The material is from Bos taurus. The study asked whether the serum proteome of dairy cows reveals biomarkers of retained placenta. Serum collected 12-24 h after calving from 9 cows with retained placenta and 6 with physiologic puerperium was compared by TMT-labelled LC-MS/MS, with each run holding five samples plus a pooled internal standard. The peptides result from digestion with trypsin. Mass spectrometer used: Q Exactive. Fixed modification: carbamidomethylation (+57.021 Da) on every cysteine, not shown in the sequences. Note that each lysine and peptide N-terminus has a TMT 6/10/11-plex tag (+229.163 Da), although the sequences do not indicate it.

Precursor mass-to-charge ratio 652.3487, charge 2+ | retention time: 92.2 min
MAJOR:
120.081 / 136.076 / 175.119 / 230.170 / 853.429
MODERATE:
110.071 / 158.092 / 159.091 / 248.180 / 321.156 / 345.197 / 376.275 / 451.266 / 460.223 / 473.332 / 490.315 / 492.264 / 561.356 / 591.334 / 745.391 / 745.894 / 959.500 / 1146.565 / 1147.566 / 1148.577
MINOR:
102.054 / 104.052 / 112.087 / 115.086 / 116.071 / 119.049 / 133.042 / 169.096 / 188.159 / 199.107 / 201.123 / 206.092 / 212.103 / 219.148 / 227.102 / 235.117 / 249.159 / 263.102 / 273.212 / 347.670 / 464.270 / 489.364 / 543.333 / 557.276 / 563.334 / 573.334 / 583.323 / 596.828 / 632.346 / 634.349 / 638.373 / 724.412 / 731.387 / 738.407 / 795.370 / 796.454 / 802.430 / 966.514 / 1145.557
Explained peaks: y1 (175.119) | y3 (451.266) | y7 (959.500) | b1 (345.197) | b2 (492.264) | b3 (591.334) | b4 (738.407) | b5 (853.429) | b6 (966.514) | y1-NH3 (158.092) | y2-NH3 (321.156) | a2 (464.270) | a3 (563.334) | int(FD) (263.102) | imm(R-NH3) (112.087) | imm(F) (120.081) | imm(Y) (136.076) | cleaved tag (230.170)
Top hit: DFVFDLYR [0.99]
Molecular formula: C60[13C]4H91N12[15N]O16
Calculated mass: 1302.6811 Da
Bonds covered: 7 of 7
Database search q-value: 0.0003
Observed mass: 1302.683 Da